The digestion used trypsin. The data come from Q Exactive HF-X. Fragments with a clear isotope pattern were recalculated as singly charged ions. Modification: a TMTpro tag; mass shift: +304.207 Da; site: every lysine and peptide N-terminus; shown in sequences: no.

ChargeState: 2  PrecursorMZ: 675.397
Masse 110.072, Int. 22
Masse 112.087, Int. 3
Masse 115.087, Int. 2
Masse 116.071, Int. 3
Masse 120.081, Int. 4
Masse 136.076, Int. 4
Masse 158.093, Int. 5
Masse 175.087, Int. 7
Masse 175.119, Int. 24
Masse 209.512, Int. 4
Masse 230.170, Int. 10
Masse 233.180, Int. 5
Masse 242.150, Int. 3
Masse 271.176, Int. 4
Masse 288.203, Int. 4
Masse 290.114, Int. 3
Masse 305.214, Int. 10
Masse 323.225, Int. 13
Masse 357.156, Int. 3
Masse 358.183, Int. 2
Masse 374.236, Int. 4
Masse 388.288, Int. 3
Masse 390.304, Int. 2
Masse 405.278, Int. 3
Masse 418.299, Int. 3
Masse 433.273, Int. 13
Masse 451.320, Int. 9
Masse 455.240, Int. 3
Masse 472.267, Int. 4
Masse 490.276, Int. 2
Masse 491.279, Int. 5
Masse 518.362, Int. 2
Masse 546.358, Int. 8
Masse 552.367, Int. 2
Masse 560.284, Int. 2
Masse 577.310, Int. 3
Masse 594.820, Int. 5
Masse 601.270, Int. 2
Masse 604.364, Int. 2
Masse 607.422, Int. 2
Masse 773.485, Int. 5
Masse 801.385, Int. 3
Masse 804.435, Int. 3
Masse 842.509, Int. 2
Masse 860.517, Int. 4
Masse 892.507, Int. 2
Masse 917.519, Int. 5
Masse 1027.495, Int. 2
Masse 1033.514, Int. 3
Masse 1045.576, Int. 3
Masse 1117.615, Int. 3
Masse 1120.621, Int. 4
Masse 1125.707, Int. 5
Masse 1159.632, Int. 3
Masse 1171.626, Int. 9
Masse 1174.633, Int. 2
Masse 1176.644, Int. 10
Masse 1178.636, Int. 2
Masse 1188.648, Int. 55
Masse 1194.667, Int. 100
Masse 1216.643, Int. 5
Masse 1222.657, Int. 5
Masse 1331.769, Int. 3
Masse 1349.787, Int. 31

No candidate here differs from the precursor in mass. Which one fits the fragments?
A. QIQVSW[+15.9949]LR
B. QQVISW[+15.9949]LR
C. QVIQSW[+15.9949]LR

Final answer: A, QIQVSW[+15.9949]LR. Compare the matched b and y ions: 10 for A, 8 for B and 8 for C.

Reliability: 90%
Interpreted peaks:
112.09 → imm. R-17
158.09 → y(1)-17
175.12 → y(1)
271.18 → y(2)-17
288.20 → y(2)
305.21 → tag ion
405.28 → a(1)
433.27 → b(1)
472.27 → y(3)-18
490.28 → y(3)
518.36 → a(2)
546.36 → b(2)
560.28 → y(4)-17
577.31 → y(4)
773.49 → b(4)
804.44 → y(6)
842.51 → b(5)-18
860.52 → b(5)
917.52 → y(7)
1349.79 → prec